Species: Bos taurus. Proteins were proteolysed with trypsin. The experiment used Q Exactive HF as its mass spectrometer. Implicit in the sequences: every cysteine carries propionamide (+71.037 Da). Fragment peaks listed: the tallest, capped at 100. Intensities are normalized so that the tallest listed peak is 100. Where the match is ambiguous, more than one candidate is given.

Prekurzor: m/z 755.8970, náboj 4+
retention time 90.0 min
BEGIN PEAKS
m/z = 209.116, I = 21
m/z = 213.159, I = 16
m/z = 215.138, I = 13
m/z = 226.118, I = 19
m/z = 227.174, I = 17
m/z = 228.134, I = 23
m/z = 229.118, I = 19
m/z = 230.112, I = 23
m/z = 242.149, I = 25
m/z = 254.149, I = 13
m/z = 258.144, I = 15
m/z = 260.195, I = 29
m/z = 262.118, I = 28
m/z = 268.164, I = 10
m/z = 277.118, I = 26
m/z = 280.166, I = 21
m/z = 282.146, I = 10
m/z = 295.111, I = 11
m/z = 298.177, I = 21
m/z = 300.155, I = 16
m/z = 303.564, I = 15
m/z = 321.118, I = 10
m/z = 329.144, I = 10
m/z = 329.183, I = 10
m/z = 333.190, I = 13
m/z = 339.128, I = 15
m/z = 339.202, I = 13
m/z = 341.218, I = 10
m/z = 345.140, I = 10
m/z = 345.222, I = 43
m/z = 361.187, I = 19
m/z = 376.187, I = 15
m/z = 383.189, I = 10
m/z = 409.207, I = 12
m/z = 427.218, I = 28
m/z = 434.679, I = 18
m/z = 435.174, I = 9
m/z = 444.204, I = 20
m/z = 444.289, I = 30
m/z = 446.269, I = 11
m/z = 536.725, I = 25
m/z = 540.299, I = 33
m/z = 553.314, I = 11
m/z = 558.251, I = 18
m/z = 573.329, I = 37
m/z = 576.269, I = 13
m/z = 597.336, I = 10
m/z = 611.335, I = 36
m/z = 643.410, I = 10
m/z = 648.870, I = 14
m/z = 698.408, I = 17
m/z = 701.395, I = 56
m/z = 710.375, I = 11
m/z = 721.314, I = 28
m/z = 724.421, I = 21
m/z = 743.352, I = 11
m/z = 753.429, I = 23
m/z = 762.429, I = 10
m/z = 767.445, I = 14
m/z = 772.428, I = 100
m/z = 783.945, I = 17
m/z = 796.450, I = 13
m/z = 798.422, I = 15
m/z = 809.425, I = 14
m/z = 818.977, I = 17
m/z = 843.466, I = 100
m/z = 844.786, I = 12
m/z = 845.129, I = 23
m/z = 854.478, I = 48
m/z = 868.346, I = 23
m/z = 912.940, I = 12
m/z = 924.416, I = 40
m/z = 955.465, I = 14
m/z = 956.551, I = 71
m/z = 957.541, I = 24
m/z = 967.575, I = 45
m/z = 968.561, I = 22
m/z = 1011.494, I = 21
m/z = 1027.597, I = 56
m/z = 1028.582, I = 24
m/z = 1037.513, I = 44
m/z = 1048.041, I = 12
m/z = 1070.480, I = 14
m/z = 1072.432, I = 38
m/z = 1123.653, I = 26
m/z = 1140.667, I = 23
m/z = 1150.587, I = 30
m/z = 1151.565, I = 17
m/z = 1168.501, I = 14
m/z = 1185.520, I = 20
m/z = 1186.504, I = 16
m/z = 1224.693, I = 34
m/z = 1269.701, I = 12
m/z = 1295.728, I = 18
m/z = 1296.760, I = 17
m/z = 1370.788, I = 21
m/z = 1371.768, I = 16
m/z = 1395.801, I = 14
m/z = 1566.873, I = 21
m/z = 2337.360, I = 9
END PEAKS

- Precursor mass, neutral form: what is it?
  3019.559 Da. Working: subtract the proton mass 1.00728 from the m/z, then multiply by 4.

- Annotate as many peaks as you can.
  345.222 -> y3, 444.289 -> y4, 573.329 -> y5, 701.395 -> y6, 772.428 -> y7, 843.466 -> y8, 956.551 -> y9, 1027.597 -> y10, 1140.667 -> y11, 1269.701 -> y12, 1566.873 -> y15, 783.945 -> y15^2, 230.112 -> b2, 345.140 -> b3, 444.204 -> b4, 558.251 -> b5, 721.314 -> b6, 868.346 -> b7, 1072.432 -> b9, 1185.520 -> b10, 1123.653 -> y11-NH3, 1168.501 -> b10-NH3, 268.164 -> internal-GIP, 280.166 -> internal-PVT-H2O, 298.177 -> internal-PVT, 329.144 -> internal-DVN, 427.218 -> internal-PVTE, 540.299 -> internal-PVTEI, 611.335 -> internal-PVTEIA

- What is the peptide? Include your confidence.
  TQDVNYM[+15.9949]FGIVGIPVTEIALAAQEVGIR
Confidence: 99%
Likely also present: GGFVLLDGETFEVK, charge 2, m/z 755.90; its peaks: 262.118 -> b3, 361.187 -> b4, 1037.513 -> y9, 1150.587 -> y10